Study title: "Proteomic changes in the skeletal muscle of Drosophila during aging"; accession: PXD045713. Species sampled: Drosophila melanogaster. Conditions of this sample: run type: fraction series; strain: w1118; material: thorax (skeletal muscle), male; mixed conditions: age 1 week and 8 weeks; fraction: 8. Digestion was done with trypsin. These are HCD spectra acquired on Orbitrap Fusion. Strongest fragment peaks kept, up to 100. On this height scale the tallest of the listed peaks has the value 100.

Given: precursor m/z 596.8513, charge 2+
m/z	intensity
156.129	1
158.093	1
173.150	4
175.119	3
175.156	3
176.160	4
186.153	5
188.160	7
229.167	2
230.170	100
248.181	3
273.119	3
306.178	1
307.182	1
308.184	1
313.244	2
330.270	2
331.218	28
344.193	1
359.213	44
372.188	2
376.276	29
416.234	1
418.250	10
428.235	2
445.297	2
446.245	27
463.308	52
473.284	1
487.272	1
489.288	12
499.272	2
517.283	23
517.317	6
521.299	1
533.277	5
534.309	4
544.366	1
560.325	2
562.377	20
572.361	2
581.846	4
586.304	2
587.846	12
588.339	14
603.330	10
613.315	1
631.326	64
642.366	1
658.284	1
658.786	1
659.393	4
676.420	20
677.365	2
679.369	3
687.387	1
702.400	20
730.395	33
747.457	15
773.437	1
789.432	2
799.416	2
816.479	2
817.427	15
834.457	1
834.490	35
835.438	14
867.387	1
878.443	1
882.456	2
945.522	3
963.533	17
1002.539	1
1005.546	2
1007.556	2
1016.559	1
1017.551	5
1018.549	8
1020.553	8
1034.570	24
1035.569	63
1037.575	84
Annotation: 230.170 is cleaved tag | 273.119 is int(SAN) | 331.218 is a1 | 359.213 is b1 | 372.188 is int(SANV) | 376.276 is y1 | 418.250 is a2 | 428.235 is b2-H2O | 445.297 is y2-H2O | 446.245 is b2 | 463.308 is y2 | 489.288 is a3 | 499.272 is b3-H2O | 517.283 is b3 | 544.366 is y3-H2O | 562.377 is y3 | 587.846 is p-H2O 2+ | 588.339 is p-NH3 2+ | 603.330 is a4 | 613.315 is b4-H2O | 631.326 is b4 | 659.393 is y4-NH3 | 676.420 is y4 | 702.400 is a5 | 730.395 is b5 | 747.457 is y5 | 789.432 is a6 | 799.416 is b6-H2O | 816.479 is y6-H2O | 817.427 is b6 | 834.490 is y6
Leading candidate: [TMT6plex]-ESANVSK[TMT6plex] [confident, 99%]
Modifications: a TMT 6/10/11-plex tag on the N-terminus and a TMT 6/10/11-plex tag on K7; Molecular formula: C45[13C]8H91N11[15N]2O17; Theoretical neutral mass: 1191.6865 Da; Precursor error: +1.3 ppm; Share of listed intensity explained: 65%; Cleavages seen: 6 of 6; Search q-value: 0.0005; Precursor neutral mass: 1191.688 Da; Order not shown by the fragments: none